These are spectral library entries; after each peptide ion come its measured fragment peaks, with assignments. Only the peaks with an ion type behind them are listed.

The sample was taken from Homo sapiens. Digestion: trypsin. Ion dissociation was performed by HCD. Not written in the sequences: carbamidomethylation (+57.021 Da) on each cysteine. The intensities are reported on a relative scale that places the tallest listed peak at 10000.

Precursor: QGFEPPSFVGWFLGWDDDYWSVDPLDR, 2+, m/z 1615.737
120.081 1112 F immonium
175.119 2096 y1
264.134 365 int. PPS-H2O
277.119 382 int. FE
282.145 715 int. PPS
316.129 421 b3-NH3
333.156 734 b3
429.214 763 int. PPSF
444.188 538 b4-H2O
462.198 449 b4
500.283 10000 y4
528.282 2043 int. PPSFV
542.223 364 b5-NH3
585.304 525 int. PPSFVG
615.310 1315 y5
801.411 1140 y7
890.398 502 b8
987.491 589 y8
989.475 750 b9
1150.554 907 y9
1265.581 515 y10
1380.615 549 y11
1385.137 1296 y23^2+
1495.634 507 y12
1496.638 511 y12 iso1
1607.228 872 parent-NH3^2+
1738.737 1003 y14
1739.738 1227 y14 iso1
1851.822 454 y15
1852.824 638 y15 iso1
1998.893 448 y16
1999.896 731 y16 iso1
Confidence: very high, 99%

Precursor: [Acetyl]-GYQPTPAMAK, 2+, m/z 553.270
129.102 498 y1-H2O
136.076 595 Y immonium
147.113 235 y1
169.097 200 int. PA
199.107 241 int. PT
218.149 562 y2
235.108 3958 a2
263.102 4597 b2
371.172 246 int. PAMA
391.161 1565 b3
413.219 450 y8-H2O^2+
517.282 3071 y5
618.327 434 y6
697.365 483 y7-H2O
715.383 10000 y7
826.410 1204 y8-NH3
Confidence: very high, 99%

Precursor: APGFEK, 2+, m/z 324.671
120.081 1197 F immonium
127.087 373 int. PG-CO
129.102 2595 y1-H2O
130.086 1729 y1-NH3
141.102 2639 a2
147.113 2515 y1
155.082 1899 int. PG
169.097 906 b2
177.102 1732 int. GF-CO
205.097 1332 int. GF
249.123 153 int. FE-CO
258.145 1989 y2-H2O
276.156 1440 y2
277.117 585 int. FE
280.148 101 y5-H2O^2+
289.153 7583 y5^2+
302.150 1873 int. PGF
334.140 430 int. GFE
423.224 1248 y3
431.193 1842 int. PGFE
480.246 10000 y4
559.290 349 y5-H2O
577.298 2749 y5
Confidence: very high, 99%

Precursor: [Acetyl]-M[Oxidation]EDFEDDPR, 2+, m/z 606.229
190.053 4795 b1
255.096 372 b2-CH4SO
255.144 334 y2-NH3
272.171 10000 y2
370.125 299 b3-CH4SO
434.122 392 b3
502.225 423 y4
631.267 681 y5
778.333 1046 y6
893.361 862 y7
1004.384 438 y8-H2O
1022.403 2314 y8
Confidence: very high, 99%

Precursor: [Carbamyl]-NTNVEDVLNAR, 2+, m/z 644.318
158.056 870 b1
158.092 722 y1-NH3
175.119 1371 y1
198.087 950 int. TN-H2O
216.098 2489 int. TN
241.093 1072 b2-H2O
246.155 819 y2
259.103 586 b2
343.172 777 y3-NH3
355.136 3936 b3-H2O
360.199 3821 y3
373.144 2286 b3
472.219 1176 b4
473.283 6680 y4
572.351 8511 y5
687.378 9424 y6
798.403 1898 y7-H2O
816.422 10000 y7
Confidence: very high, 99%